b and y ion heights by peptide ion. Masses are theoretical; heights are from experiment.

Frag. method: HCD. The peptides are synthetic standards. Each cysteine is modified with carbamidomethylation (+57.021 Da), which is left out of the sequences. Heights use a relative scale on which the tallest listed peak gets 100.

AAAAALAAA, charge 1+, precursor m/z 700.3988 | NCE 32
143.0815 8 b2+
161.0921 4 y2+
214.1186 35 b3+
232.1292 3 y3+
285.1557 75 b4+
345.2133 3 y4+
356.1928 100 b5+
416.2504 1 y5+
469.2769 77 b6+
487.2875 1 y6+
540.3140 31 b7+
611.3511 3 b8+

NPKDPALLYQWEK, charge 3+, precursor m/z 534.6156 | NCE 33
147.1128 13 y1+
212.1030 4 b2+
228.1161 1 b4++
276.1554 9 y2+
276.6425 6 b5++
312.1610 3 b6++
340.1979 7 b3+
368.7030 4 b7++
377.1819 6 y5++
425.2451 2 b8++
433.7240 4 y6++
455.2249 28 b4+
462.2347 49 y3+
490.2660 1 y7++
506.7767 1 b9++
552.2776 12 b5+
590.2933 27 y4+
623.3148 86 b6+
736.3988 74 b7+
744.3983 2 y12++
753.3566 100 y5+
849.4828 12 b8+
866.4407 47 y6+
979.5247 11 y7+
1012.5462 1 b9+
1147.6146 1 y9+

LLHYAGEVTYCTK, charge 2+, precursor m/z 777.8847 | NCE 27
147.1128 2 y1+
248.1605 5 y2+
364.2343 42 b3+
408.1911 9 y3+
527.2977 11 b4+
571.2545 4 y4+
598.3348 10 b5+
655.3562 1 b6+
664.8006 100 y11++
672.3021 9 y5+
721.3427 10 y12++
771.3705 6 y6+
784.3988 3 b7+
883.4672 2 b8+
900.4131 2 y7+
957.4346 23 y8+
984.5149 1 b9+
1028.4717 40 y9+
1147.5782 2 b10+
1191.5350 45 y10+
1328.5940 5 y11+

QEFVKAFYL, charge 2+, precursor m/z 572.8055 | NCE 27
132.1019 88 y1+
258.1085 43 b2+
295.1652 100 y2+
405.1768 16 b3+
425.7265 3 b7++
442.2336 7 y3+
444.2549 7 y7++
504.2453 8 b4+
507.2582 20 b8++
513.2708 3 y4+
641.3657 77 y5+
703.3774 7 b6+
740.4341 37 y6+
850.4457 19 b7+
887.5026 73 y7+
1013.5091 11 b8+
1016.5452 10 y8+

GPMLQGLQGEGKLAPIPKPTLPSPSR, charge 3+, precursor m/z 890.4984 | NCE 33
155.0815 38 b2+
175.1190 29 y1+
286.1220 34 b3+
399.2061 17 b4+
427.7402 11 y8++
540.3140 19 y10++
543.2885 30 y5+
584.2861 14 b6+
854.4730 100 y8+
923.0333 25 y18++
1068.5143 12 b11+
1072.1154 25 y21++
1079.6207 76 y10+
1136.1447 18 y22++
1289.7576 59 y12+
1360.7947 21 y13+